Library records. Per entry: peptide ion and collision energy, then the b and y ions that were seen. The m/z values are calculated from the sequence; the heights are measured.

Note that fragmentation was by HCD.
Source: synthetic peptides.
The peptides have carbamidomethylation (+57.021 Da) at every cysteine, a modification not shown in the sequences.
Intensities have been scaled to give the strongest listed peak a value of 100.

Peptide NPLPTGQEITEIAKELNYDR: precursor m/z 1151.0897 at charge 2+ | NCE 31
BEGIN PEAKS
- 1976.992 (43%) [y17]
- 1879.940 (5%) [y16]
- 1778.892 (6%) [y15]
- 1734.927 (2%) [b16]
- 1721.870 (4%) [y14]
- 1593.812 (8%) [y13]
- 1464.769 (11%) [y12]
- 1351.685 (20%) [y11]
- 1250.638 (8%) [y10]
- 1121.595 (10%) [y9]
- 1094.068 (22%) [y19^2]
- 1045.542 (28%) [y18^2]
- 1008.511 (16%) [y8]
- 989.000 (100%) [y17^2]
- 950.494 (3%) [b9]
- 940.473 (4%) [y16^2]
- 937.474 (9%) [y7]
- 889.950 (8%) [y15^2]
- 861.439 (2%) [y14^2]
- 837.410 (2%) [b8]
- 809.379 (9%) [y6]
- 797.410 (2%) [y13^2]
- 680.336 (9%) [y5]
- 567.252 (5%) [y4]
- 453.209 (2%) [y3]
- 325.187 (44%) [b3]
- 290.146 (3%) [y2]
- 212.103 (20%) [b2]
- 175.119 (12%) [y1]
END PEAKS

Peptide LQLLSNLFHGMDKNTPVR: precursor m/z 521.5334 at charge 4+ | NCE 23
BEGIN PEAKS
- 864.946 (6%) [y15^2]
- 808.404 (34%) [y14^2]
- 764.888 (5%) [y13^2]
- 707.867 (2%) [y12^2]
- 657.347 (7%) [y17^3]
- 651.325 (12%) [y11^2]
- 614.661 (100%) [y16^3]
- 586.331 (3%) [y5]
- 577.790 (5%) [y10^2]
- 576.966 (32%) [y15^3]
- 571.631 (2%) [b15^3]
- 539.272 (19%) [y14^3]
- 510.261 (3%) [y13^3]
- 509.261 (3%) [y9^2]
- 472.288 (2%) [y4]
- 371.240 (4%) [y3]
- 357.716 (1%) [y6^2]
- 355.234 (9%) [b3]
- 242.150 (42%) [b2]
END PEAKS

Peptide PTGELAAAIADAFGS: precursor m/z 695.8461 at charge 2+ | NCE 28
BEGIN PEAKS
- 1081.552 (61%) [b12]
- 1010.515 (46%) [b11]
- 895.488 (12%) [b10]
- 824.451 (51%) [b9]
- 751.362 (5%) [y8]
- 711.367 (100%) [b8]
- 680.325 (19%) [y7]
- 640.330 (45%) [b7]
- 569.293 (34%) [b6]
- 567.241 (20%) [y6]
- 498.256 (23%) [b5]
- 496.204 (5%) [y5]
- 385.172 (17%) [b4]
- 381.177 (9%) [y4]
- 310.140 (37%) [y3]
- 256.129 (3%) [b3]
- 199.108 (5%) [b2]
- 163.071 (15%) [y2]
- 106.050 (5%) [y1]
END PEAKS

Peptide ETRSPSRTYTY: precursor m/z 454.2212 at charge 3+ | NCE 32
BEGIN PEAKS
- 790.373 (3%) [y6]
- 658.315 (2%) [b6]
- 616.307 (8%) [y10^2]
- 590.291 (57%) [b10^2]
- 565.783 (5%) [y9^2]
- 539.767 (44%) [b9^2]
- 474.231 (3%) [b4]
- 458.236 (20%) [b8^2]
- 407.712 (12%) [b7^2]
- 387.199 (4%) [b3]
- 283.129 (15%) [y2]
- 182.081 (100%) [y1]
END PEAKS

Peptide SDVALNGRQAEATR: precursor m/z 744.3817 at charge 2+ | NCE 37
BEGIN PEAKS
- 1313.644 (3%) [b13]
- 1212.597 (1%) [b12]
- 1141.560 (12%) [b11]
- 1012.517 (3%) [b10]
- 941.480 (1%) [b9]
- 813.421 (3%) [b8]
- 675.342 (8%) [y6]
- 657.320 (2%) [b7]
- 643.352 (100%) [y12^2]
- 593.818 (5%) [y11^2]
- 558.299 (2%) [y10^2]
- 547.283 (7%) [y5]
- 501.757 (3%) [y9^2]
- 486.256 (3%) [b5]
- 476.246 (3%) [y4]
- 444.736 (3%) [y8^2]
- 373.172 (18%) [b4]
- 347.204 (19%) [y3]
- 302.135 (31%) [b3]
- 276.167 (4%) [y2]
- 203.066 (9%) [b2]
- 175.119 (26%) [y1]
END PEAKS

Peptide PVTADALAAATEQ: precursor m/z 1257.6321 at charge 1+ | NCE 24
BEGIN PEAKS
- 1111.563 (39%) [b12]
- 1061.511 (4%) [y11]
- 982.520 (45%) [b11]
- 960.463 (2%) [y10]
- 889.426 (3%) [y9]
- 881.473 (95%) [b10]
- 810.436 (100%) [b9]
- 774.399 (8%) [y8]
- 739.398 (77%) [b8]
- 703.362 (10%) [y7]
- 668.361 (49%) [b7]
- 590.278 (9%) [y6]
- 555.277 (23%) [b6]
- 519.241 (4%) [y5]
- 484.240 (17%) [b5]
- 448.204 (2%) [y4]
- 377.167 (1%) [y3]
- 369.213 (5%) [b4]
- 298.176 (4%) [b3]
END PEAKS

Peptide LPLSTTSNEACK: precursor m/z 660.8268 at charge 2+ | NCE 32
BEGIN PEAKS
- 1207.562 (11%) [y11]
- 1110.510 (45%) [y10]
- 1014.510 (2%) [b10]
- 997.425 (100%) [y9]
- 943.473 (2%) [b9]
- 910.393 (30%) [y8]
- 814.430 (1%) [b8]
- 809.346 (26%) [y7]
- 708.298 (20%) [y6]
- 621.266 (8%) [y5]
- 604.285 (66%) [y11^2]
- 555.758 (1%) [y10^2]
- 512.308 (2%) [b5]
- 507.223 (7%) [y4]
- 411.260 (6%) [b4]
- 378.181 (17%) [y3]
- 324.228 (11%) [b3]
- 307.143 (22%) [y2]
- 211.144 (82%) [b2]
- 147.113 (10%) [y1]
END PEAKS

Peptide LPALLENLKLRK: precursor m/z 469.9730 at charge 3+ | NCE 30
BEGIN PEAKS
- 1126.731 (2%) [y9]
- 1013.647 (8%) [y8]
- 900.562 (10%) [y7]
- 771.520 (8%) [y6]
- 647.914 (79%) [y11^2]
- 599.388 (100%) [y10^2]
- 563.869 (56%) [y9^2]
- 544.393 (12%) [y4]
- 507.327 (31%) [y8^2]
- 450.785 (8%) [y7^2]
- 416.298 (10%) [y3]
- 395.265 (4%) [b4]
- 386.264 (2%) [y6^2]
- 303.214 (2%) [y2]
- 282.181 (12%) [b3]
- 211.144 (15%) [b2]
END PEAKS